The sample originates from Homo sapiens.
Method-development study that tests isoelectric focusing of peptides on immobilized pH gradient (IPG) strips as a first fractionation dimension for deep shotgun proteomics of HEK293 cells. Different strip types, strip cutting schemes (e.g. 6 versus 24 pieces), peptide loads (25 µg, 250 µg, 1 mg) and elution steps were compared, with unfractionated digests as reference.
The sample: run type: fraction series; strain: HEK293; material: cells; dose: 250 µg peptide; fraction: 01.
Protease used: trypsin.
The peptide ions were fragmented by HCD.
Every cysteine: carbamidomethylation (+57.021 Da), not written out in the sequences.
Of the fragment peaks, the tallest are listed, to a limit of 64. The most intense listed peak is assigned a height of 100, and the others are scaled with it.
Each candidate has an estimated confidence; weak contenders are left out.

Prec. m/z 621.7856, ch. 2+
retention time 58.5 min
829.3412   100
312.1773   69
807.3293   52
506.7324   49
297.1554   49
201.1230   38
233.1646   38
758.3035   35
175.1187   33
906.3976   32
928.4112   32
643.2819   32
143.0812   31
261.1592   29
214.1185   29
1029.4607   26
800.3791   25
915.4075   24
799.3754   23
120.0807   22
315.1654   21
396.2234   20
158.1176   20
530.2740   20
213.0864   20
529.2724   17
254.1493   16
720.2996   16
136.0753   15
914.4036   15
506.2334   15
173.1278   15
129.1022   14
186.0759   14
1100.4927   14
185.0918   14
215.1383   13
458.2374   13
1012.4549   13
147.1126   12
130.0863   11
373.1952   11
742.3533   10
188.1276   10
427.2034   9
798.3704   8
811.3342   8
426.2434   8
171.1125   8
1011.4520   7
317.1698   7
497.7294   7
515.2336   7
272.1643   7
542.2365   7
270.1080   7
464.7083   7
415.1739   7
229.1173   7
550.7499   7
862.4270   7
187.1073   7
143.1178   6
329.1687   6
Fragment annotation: 143.0812 b1, 143.1178 internal VA-CO, 171.1125 internal VA, 173.1278 internal TV-CO, 175.1187 y1, 201.1230 internal TV, 214.1185 b2, 297.1554 b3-H2O, 312.1773 y2, 315.1654 b3, 396.2234 b4-H2O, 415.1739 y7++, 427.2034 y3, 464.7083 y8++, 515.2336 y9++, 542.2365 y4, 550.7499 y10++, 643.2819 y5, 758.3035 y6, 811.3342 y7-H2O, 829.3412 y7, 928.4112 y8, 1011.4520 y9-H2O, 1029.4607 y9, 1100.4927 y10
Shortlist: {"[+43.0058]-VATVADTDDHR": "high"}
Mods: carbamylation on the N-terminus; Precursor error: -5.6 ppm; Backbone bonds with an ion: 10 of 10; Observed mass: 1241.557 Da